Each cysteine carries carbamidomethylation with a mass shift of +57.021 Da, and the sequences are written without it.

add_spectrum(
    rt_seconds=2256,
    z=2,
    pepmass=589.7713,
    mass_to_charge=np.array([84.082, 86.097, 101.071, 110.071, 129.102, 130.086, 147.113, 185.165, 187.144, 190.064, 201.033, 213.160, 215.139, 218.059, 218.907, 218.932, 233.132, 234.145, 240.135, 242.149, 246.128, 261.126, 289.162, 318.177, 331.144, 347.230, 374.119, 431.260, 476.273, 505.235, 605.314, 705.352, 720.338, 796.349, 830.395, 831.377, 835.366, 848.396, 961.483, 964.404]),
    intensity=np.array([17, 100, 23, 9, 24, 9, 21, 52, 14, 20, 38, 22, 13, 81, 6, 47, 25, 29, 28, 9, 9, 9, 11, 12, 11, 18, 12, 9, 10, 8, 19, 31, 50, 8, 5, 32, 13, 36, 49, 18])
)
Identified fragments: {"K-NH3 immonium": 84.082, "L/I immonium": 86.097, "Q immonium": 101.071, "y(1)-H2O": 129.102, "y(1)-NH3": 130.086, "y(1)": 147.113, "a(2)": 190.064, "b(2)": 218.059, "y(2)": 234.145, "int(LQ)": 242.149, "b(3)": 331.144, "y(3)": 347.230, "int(DEE)": 374.119, "y(4)": 476.273, "y(5)": 605.314, "y(6)": 720.338, "y(7)-H2O": 830.395, "y(7)-NH3": 831.377, "y(7)": 848.396, "y(8)": 961.483}
Likeliest peptide: GCLQDEELSK, 0.99
Calculated monoisotopic mass: 1177.5285 Da
Share of listed intensity explained: 60%
Cleavages seen: 8 of 9
Precursor neutral mass: 1177.528 Da
Residues the ladder does not order: G1-C2
Likely interfering peptide: VLEDCEINGK [z=2] - b(2) 213.160, y(3) 318.177, y(4) 431.260, y(7) 835.366, y(8) 964.404

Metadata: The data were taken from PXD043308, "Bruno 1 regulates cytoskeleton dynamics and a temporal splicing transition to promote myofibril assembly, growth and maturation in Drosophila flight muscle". Organism(s): Drosophila melanogaster. The sample: material: flight muscle. The protease here was trypsin. Mass spectrometer Q Exactive HF, fragmentation HCD.